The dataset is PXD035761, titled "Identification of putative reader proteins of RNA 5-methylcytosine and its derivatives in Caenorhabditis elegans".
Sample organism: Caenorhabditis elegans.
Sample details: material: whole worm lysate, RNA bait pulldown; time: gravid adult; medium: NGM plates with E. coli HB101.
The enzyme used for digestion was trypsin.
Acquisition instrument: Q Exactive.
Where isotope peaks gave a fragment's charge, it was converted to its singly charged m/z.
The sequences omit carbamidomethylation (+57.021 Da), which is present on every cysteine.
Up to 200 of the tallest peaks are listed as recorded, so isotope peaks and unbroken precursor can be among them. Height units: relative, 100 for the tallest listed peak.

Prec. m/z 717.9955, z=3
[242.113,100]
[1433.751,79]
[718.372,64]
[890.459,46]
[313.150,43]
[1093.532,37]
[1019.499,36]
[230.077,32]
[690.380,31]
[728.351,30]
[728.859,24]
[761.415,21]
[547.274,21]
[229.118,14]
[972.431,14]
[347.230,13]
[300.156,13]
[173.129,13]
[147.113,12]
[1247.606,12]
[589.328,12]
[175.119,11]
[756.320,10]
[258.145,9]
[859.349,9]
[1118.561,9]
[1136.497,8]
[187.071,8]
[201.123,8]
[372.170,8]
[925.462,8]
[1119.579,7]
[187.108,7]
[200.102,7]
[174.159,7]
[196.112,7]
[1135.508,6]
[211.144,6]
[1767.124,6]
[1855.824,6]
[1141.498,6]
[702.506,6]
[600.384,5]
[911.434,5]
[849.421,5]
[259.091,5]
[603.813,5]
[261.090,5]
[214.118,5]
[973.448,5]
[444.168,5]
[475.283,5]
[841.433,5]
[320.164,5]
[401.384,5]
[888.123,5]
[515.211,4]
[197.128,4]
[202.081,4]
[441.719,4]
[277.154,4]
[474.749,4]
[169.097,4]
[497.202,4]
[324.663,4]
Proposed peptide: (+42.01)-AQASDSTAMEVEEATNQTVK (confidence 99%)
Formula: C86H142N24O38S
Calculated monoisotopic mass: 2150.9638 Da
Explained intensity: 45%
Source protein: RING-box protein 1 (rbx-1, Q23457)
Neutral mass: 2150.965 Da
Peak annotations: y1 (147.113), y3 (347.230), y4 (475.283), y5 (589.328), y6 (690.380), y7 (761.415), y8 (890.459), y9 (1019.499), y10 (1118.561), y11 (1247.606), b2 (242.113), b3 (313.150), b5 (515.211), b5-H2O (497.202), b8-H2O (756.320), a2 (214.118), TV-CO internal (173.129), QA internal (200.102), TV internal (201.123), EV internal (229.118), EE internal (259.091), ME internal (261.090)